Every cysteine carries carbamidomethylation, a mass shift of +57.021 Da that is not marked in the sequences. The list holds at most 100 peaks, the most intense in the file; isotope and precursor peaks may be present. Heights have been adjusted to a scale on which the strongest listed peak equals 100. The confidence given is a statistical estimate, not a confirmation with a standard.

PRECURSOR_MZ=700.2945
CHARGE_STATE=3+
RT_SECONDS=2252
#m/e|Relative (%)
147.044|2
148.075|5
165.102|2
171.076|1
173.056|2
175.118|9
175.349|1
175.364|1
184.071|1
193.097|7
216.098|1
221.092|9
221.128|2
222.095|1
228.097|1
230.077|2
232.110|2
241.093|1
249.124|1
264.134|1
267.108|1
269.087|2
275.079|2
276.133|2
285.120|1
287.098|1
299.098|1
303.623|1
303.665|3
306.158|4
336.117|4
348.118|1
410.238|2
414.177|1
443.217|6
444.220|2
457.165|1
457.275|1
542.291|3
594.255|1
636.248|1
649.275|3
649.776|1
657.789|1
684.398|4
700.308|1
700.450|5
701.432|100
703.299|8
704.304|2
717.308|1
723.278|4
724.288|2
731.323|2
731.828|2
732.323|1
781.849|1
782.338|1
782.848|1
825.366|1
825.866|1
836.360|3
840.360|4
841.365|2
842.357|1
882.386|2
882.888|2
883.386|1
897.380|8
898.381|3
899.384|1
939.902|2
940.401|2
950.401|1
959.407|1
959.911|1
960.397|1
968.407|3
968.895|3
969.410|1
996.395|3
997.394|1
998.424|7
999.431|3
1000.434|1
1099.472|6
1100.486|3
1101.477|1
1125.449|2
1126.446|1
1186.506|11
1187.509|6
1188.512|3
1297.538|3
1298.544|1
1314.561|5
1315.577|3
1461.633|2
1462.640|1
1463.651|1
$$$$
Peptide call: unknown
Neutral mass: 2097.862 Da

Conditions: Organisms in this study: Caenorhabditis elegans and Homo sapiens. Proteolytic enzyme: trypsin. The spectra come from Q Exactive HF, and fragmentation was by HCD.